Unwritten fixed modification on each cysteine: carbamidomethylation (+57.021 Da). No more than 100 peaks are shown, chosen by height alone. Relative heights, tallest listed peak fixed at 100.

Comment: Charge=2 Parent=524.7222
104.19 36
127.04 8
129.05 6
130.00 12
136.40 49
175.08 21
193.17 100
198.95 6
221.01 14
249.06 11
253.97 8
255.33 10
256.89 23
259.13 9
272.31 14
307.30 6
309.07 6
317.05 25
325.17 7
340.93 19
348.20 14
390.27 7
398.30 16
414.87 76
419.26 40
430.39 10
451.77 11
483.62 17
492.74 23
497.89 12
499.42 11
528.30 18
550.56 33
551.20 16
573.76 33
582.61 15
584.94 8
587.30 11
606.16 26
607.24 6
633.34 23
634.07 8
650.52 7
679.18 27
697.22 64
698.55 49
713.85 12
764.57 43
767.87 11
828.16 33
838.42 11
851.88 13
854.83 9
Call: GYMM[Oxidation]MFPR [95%]
Molecular formula: C46H69N11O11S3
Theoretical neutral mass: 1047.4340 Da
Precursor mass error: -4.0 ppm
Intensity explained: 43%
Bonds covered: 6 of 7
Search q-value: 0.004
Protein: Insulin receptor substrate 4 (IRS4, O14654)
Protein's organism: Homo sapiens
Measured neutral mass: 1047.430 Da
Order taken from the database: G1-Y2
Ions assigned: y1 175.08; y2 272.31; y3 419.26; y4 550.56; y5 697.22; y6 828.16; y6++ 414.87; b2 221.01; a2 193.17; imm. M 104.19; imm. Y 136.40

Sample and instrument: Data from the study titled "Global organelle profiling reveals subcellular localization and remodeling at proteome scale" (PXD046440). Species listed for the study: Homo sapiens and Human coronavirus OC43. Experimental condition: strain: HEK293; material: cells. Protease: trypsin. The instrument was Orbitrap Fusion Lumos, and the fragmentation method was HCD. Low-resolution MS/MS; allow 0.5 m/z on fragment masses.